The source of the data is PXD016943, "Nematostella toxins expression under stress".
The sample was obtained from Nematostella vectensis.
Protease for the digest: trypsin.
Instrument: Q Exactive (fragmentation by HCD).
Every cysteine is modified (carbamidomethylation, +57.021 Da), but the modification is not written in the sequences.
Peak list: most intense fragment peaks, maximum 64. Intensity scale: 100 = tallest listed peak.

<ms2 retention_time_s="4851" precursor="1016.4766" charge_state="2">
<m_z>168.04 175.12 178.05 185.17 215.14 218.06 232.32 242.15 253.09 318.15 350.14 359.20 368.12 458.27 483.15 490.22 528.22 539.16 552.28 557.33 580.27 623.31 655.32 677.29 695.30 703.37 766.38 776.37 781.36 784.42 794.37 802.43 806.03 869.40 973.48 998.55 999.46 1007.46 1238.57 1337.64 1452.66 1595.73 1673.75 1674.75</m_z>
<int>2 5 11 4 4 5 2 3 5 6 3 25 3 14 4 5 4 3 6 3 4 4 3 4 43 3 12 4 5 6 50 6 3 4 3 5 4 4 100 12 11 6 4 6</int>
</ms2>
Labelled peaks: {"175.12": "y1", "359.20": "y3", "458.27": "y4", "781.36": "y6", "1238.57": "y10", "1337.64": "y11", "1452.66": "y12", "580.27": "b5", "695.30": "b6", "794.37": "b7", "1673.75": "b14", "677.29": "b6-H2O", "776.37": "b7-H2O", "185.17": "a2", "552.28": "a5", "1007.46": "parent-H2O(2+)", "253.09": "internal DH", "368.12": "internal DDH", "483.15": "internal DDHD", "1674.75": "b14+i"}
Best hit: VLDDHDVPCTVCYVPSR (highly likely)
PTMs: only the fixed ones
Precursor mass error: +9.7 ppm
Bond coverage: 7 of 16
Protein match: Short-chain collagen C4-like (NEMVEDRAFT_v1g124848, A7SNH5)
Position in protein: 10-26
Protein's organism: Nematostella vectensis
Neutral mass: 2030.939 Da
Order taken from the database: V1-H5, P8-V11, C12-Y13, P15-S16